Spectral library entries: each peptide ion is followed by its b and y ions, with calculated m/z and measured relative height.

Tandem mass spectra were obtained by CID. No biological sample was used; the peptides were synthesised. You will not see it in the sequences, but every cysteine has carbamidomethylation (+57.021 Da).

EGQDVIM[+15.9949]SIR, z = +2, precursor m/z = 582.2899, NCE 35
175.1190;50 y1, 288.2030;40 y2, 315.1299;20 b3, 375.2350;270 y3, 430.1569;20 b4, 489.2579;60 y8^2+, 522.2704;470 y4, 529.2253;90 b5
635.3545;999 y5, 642.3093;40 b6, 734.4229;120 y6, 789.3447;30 b7, 849.4499;160 y7, 989.4608;30 b9

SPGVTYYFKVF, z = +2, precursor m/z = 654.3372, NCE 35
242.1135;70 b3, 265.1547;120 y2, 341.1819;180 b4, 393.2496;100 y3, 442.2296;80 b5, 484.2498;30 y7^2+, 522.2635;120 b9^2+, 533.7841;30 y8^2+
540.3181;150 y4, 562.2947;110 y9^2+, 571.7977;999 b10^2+, 605.2930;120 b6, 610.8212;140 y10^2+, 703.3813;250 y5, 768.3563;130 b7, 866.4447;250 y6
915.4247;300 b8, 967.4924;669 y7, 1043.5197;440 b9, 1066.5608;40 y8, 1123.5823;90 y9, 1142.5880;230 b10

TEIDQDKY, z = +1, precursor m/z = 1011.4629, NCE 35
310.1761;190 y2, 344.1816;100 b3, 425.2031;140 y3, 459.2086;200 b4, 553.2617;410 y4, 587.2672;230 b5, 668.2886;440 y5, 702.2941;999 b6
781.3727;729 y6, 830.3890;579 b7, 910.4153;40 y7

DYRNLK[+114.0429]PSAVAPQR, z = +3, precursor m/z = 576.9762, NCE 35
279.0975;10 b2, 400.2303;170 y3, 413.2325;779 y8^2+, 435.1987;60 b3, 452.7354;949 b6^2+, 471.2674;250 y4, 501.2618;70 b7^2+, 534.3015;100 y9^2+
544.7778;80 b8^2+, 549.2416;50 b4, 570.3358;260 y5, 629.8306;240 b10^2+, 641.3729;160 y6, 647.8649;10 y11^2+, 662.3256;360 b5, 665.3491;190 b11^2+
725.9155;30 y12^2+, 728.4050;100 y7, 777.9048;20 b13^2+, 807.4471;80 y13^2+, 825.4577;999 y8, 904.4636;410 b6

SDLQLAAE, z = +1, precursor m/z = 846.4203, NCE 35
316.1503;20 b3, 403.2187;40 y4, 444.2089;30 b4, 531.2773;60 y5, 557.2930;230 b5, 628.3301;709 b6, 644.3614;30 y6, 699.3672;999 b7

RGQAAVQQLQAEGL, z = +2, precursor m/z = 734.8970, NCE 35
318.1660;70 y3, 342.1884;42 b3, 389.2031;127 y4, 413.2256;56 b4, 420.2278;14 b8^2+, 476.7698;98 b9^2+, 484.2627;113 b5, 517.2617;394 y5
540.7991;253 b10^2+, 576.3176;450 b11^2+, 583.3311;324 b6, 630.3457;113 y6, 640.8389;999 b12^2+, 669.3497;661 b13^2+, 711.3896;211 b7, 758.4043;56 y7
839.4482;577 b8, 886.4629;183 y8, 952.5323;436 b9, 985.5313;56 y9, 1056.5684;56 y10, 1080.5908;422 b10, 1127.6055;28 y11, 1151.6279;183 b11
1255.6641;28 y12

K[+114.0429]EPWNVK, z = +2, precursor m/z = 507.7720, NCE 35
246.1812;20 y2, 360.2242;30 y3, 372.1878;290 b2, 469.2405;20 b3, 546.3035;20 y4, 643.3562;999 y5, 655.3198;20 b4, 769.3628;30 b5
772.3988;30 y6, 868.4312;50 b6

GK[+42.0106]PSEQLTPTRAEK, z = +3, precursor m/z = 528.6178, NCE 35
228.1343;120 b2, 522.2958;10 y9^2+, 678.8595;999 y12^2+

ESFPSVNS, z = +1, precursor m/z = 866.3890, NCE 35
503.2460;999 y5, 548.2351;30 b5, 647.3035;310 b6, 650.3144;280 y6, 761.3464;140 b7

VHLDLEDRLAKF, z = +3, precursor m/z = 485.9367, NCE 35
166.0863;163 y1, 237.1346;358 b2, 294.1812;33 y2, 317.7054;65 y5^2+, 350.2187;109 b3, 375.2189;348 y6^2+, 439.7402;11 y7^2+, 465.2456;141 b4
478.3024;11 y4, 496.2822;196 y8^2+, 546.2958;43 b9^2+, 553.7957;152 y9^2+, 578.3297;22 b5, 581.8144;141 b10^2+, 610.3377;999 y10^2+, 634.4035;22 y5
645.8619;500 b11^2+, 678.8671;76 y11^2+, 707.3723;109 b6, 749.4304;22 y6, 822.3992;22 b7, 878.4730;11 y7, 1162.6215;33 b10

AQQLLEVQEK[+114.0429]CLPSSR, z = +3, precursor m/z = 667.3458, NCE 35
200.1030;90 b2, 223.6215;10 y4^2+, 262.1510;20 y2, 280.1635;30 y5^2+, 328.1616;130 b3, 349.1830;20 y3, 360.1789;10 y6^2+, 441.2456;120 b4
446.2358;699 y4, 481.2478;140 y7^2+, 545.7691;140 y8^2+, 554.3297;180 b5, 559.3198;160 y5, 609.7984;220 y9^2+, 641.3435;130 b10^2+, 659.3326;190 y10^2+
683.3723;90 b6, 719.3505;200 y6, 721.3588;100 b11^2+, 723.8539;609 y11^2+, 777.9009;140 b12^2+, 780.3959;949 y12^2+, 782.4407;180 b7, 836.9380;480 y13^2+
869.9432;30 b14^2+, 900.9673;999 y14^2+, 910.4993;80 b8, 913.4593;10 b15^2+, 961.4884;30 y7, 964.9966;10 y15^2+, 1039.5419;40 b9, 1090.5310;20 y8
1218.5896;10 y9

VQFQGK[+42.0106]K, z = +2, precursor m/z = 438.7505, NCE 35
147.1128;30 y1, 228.1343;330 b2, 317.2183;30 y2, 325.1870;10 y5^2+, 374.2398;90 y3, 375.2027;70 b3, 389.2163;100 y6^2+, 502.2984;90 y4
503.2613;40 b4, 560.2827;20 b5, 649.3668;999 y5, 730.3882;60 b6, 777.4254;30 y6